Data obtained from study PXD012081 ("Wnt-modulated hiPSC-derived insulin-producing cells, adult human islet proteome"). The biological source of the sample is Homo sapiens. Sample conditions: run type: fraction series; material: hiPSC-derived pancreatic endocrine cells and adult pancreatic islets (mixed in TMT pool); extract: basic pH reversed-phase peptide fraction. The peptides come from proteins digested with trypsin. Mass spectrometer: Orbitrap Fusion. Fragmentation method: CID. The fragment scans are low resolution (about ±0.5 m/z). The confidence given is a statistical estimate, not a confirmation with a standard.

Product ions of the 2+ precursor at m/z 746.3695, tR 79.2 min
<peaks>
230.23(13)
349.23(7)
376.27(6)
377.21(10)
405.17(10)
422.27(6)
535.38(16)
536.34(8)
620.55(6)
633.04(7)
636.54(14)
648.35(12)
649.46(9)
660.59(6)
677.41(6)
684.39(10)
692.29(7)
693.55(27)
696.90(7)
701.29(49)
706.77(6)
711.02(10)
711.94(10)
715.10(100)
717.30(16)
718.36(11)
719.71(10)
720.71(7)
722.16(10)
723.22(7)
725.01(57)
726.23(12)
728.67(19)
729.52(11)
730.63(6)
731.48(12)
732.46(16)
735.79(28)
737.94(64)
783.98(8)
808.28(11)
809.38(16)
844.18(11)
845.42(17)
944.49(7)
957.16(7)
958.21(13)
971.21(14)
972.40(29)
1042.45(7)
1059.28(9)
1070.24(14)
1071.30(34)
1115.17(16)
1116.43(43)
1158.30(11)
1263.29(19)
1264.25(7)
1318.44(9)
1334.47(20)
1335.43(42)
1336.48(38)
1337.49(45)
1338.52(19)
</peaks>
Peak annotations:
349.23  a1
377.21  b1
648.35  b4
737.94  p-NH3++
808.28  b5
844.18  y6
957.16  y7
971.21  b6
1042.45  a7
1070.24  b7
1115.17  y9
Shortlist: {"[TMT6plex]-FGTIC[Carbamidomethyl]YVSC[Carbamidomethyl]R": 0.90}
Modifications: a TMT 6/10/11-plex tag on the N-terminus, carbamidomethylation on C5 and carbamidomethylation on C9
Calculated mass: 1490.7213 Da
Precursor error: +2.1 ppm
Share of listed intensity explained: 16%
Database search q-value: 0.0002
Protein match: Sushi, von Willebrand factor type A, EGF and pentraxin domain-containing protein 1 (SVEP1, Q4LDE5)
Measured neutral mass: 1490.724 Da
Stretches of unproven order: G2-T3, S8-R10